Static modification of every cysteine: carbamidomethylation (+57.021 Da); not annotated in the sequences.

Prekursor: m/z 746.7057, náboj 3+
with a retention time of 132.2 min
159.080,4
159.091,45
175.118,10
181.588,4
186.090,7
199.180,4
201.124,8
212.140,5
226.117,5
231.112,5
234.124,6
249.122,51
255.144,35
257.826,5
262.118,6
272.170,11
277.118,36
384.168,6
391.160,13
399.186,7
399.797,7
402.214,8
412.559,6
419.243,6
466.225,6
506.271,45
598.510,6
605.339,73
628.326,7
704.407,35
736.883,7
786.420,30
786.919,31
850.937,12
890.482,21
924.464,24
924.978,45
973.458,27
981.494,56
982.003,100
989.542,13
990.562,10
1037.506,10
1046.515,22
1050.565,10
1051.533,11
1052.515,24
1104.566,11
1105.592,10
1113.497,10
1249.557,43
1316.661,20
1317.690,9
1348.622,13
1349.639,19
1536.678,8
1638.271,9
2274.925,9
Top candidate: FENFEVRPDDVWVVSFPR
Certainty: very high
Competing matches: none in contention
Cleavages seen: 15 of 17 | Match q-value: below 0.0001 | Protein's organism: Mytilus edulis | Measured neutral mass: 2237.095 Da | Residues whose order the peaks leave open: F1-E2, P8-D9
Peaks accounted for: 159.091 (W immonium) | 175.118 (y1) | 234.124 (internal-NF-CO) | 249.122 (a2) | 255.144 (y2-NH3) | 262.118 (internal-NF) | 272.170 (y2) | 277.118 (b2) | 391.160 (b3) | 402.214 (y3-NH3) | 419.243 (y3) | 506.271 (y4) | 605.339 (y5) | 704.407 (y6) | 736.883 (y12 2+) | 786.420 (y13 2+) | 786.919 (y13 2+ iso1) | 850.937 (y14 2+) | 890.482 (y7) | 924.464 (y15 2+) | 981.494 (y16 2+) | 982.003 (y16 2+ iso1) | 989.542 (y8) | 1037.506 (y17-NH3 2+) | 1104.566 (y9) | 1249.557 (b10) | 1316.661 (y11) | 1348.622 (b11)

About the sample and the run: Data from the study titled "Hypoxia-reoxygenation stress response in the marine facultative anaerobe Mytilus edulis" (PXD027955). The sample under study is from Mytilus edulis. Conditions of this sample: material: digestive gland mitochondria; extract: phosphoprotein enrichment; treatment: hypoxia-reoxygenation (10 min anoxia, 15 min reoxygenation). The peptides come from proteins digested with trypsin. Instrument = Q Exactive.